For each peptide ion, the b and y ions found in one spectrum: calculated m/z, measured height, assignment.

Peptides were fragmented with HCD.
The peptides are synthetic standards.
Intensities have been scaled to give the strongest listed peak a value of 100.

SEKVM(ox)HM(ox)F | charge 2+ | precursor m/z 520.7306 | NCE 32
• (166.09 44) <y1>
• (217.08 96) <b2>
• (313.12 97) <y2>
• (364.67 100) <b6(2+)>
• (412.69 60) <y6(2+)>
• (438.19 57) <b7(2+)>
• (444.25 47) <b4>
• (450.18 60) <y3>
• (597.22 61) <y4>
• (696.28 77) <y5>
• (728.34 58) <b6>
• (824.38 47) <y6>

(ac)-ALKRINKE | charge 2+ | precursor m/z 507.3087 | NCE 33
• (148.06 19) <y1>
• (227.14 2) <b2>
• (276.16 17) <y2>
• (369.73 5) <b6(2+)>
• (390.20 6) <y3>
• (394.24 12) <y6(2+)>
• (433.78 100) <b7(2+)>
• (450.78 33) <y7(2+)>
• (503.28 5) <y4>
• (511.34 17) <b4>
• (624.42 10) <b5>
• (659.38 22) <y5>
• (738.46 32) <b6>
• (787.48 32) <y6>
• (866.56 3) <b7>
• (900.56 7) <y7>

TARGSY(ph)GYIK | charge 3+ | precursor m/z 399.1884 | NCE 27
• (147.11 26) <y1>
• (173.09 3) <b2>
• (260.20 15) <y2>
• (329.19 3) <b3>
• (386.21 2) <b4>
• (405.68 1) <y6(2+)>
• (423.26 4) <y3>
• (473.25 7) <b5>
• (480.28 13) <y4>
• (512.24 33) <y8(2+)>
• (547.76 100) <y9(2+)>
• (716.28 2) <b6>
• (723.31 6) <y5>
• (773.30 9) <b7>
• (810.34 2) <y6>
• (867.36 5) <y7>
• (936.36 9) <b8>

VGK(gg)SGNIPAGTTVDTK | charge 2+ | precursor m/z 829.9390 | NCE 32
• (147.11 3) <y1>
• (248.16 12) <y2>
• (363.19 9) <y3>
• (399.24 22) <b3>
• (462.26 5) <y4>
• (486.27 7) <b4>
• (543.29 3) <b5>
• (563.30 7) <y5>
• (657.33 4) <b6>
• (664.35 4) <y6>
• (721.37 12) <y7>
• (751.89 2) <y14(2+)>
• (770.42 19) <b7>
• (780.40 2) <y15(2+)>
• (792.41 5) <y8>
• (889.46 100) <y9>
• (1002.55 9) <y10>
• (1116.59 3) <y11>
• (1173.61 14) <y12>
• (1260.64 20) <y13>

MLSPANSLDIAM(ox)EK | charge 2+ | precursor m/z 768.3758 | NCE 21
• (245.13 18) <b2>
• (276.16 2) <y2>
• (332.16 19) <b3>
• (423.19 4) <y3>
• (494.23 7) <y4>
• (500.25 3) <b5>
• (602.80 100) <y11(2+)>
• (607.31 5) <y5>
• (614.30 3) <b6>
• (646.31 85) <y12(2+)>
• (701.33 2) <b7>
• (702.86 4) <y13(2+)>
• (722.34 8) <y6>
• (814.41 2) <b8>
• (835.42 6) <y7>
• (922.46 9) <y8>
• (929.44 2) <b9>
• (1036.50 8) <y9>
• (1042.52 2) <b10>
• (1107.54 3) <y10>
• (1113.56 2) <b11>
• (1204.59 33) <y11>
• (1291.62 18) <y12>
• (1404.70 1) <y13>

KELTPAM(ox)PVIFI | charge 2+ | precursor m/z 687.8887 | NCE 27
• (132.10 6) <y1>
• (258.14 2) <b2>
• (279.17 100) <y2>
• (371.23 6) <b3>
• (392.25 9) <y3>
• (394.20 13) <b7(2+)>
• (442.73 5) <b8(2+)>
• (472.28 40) <b4>
• (492.27 42) <b9(2+)>
• (548.81 23) <b10(2+)>
• (588.38 17) <y5>
• (622.34 14) <b11(2+)>
• (640.37 6) <b6>
• (735.41 1) <y6>
• (787.40 58) <b7>
• (903.50 14) <y8>
• (983.52 50) <b9>
• (1004.55 2) <y9>
• (1096.61 100) <b10>
• (1243.68 12) <b11>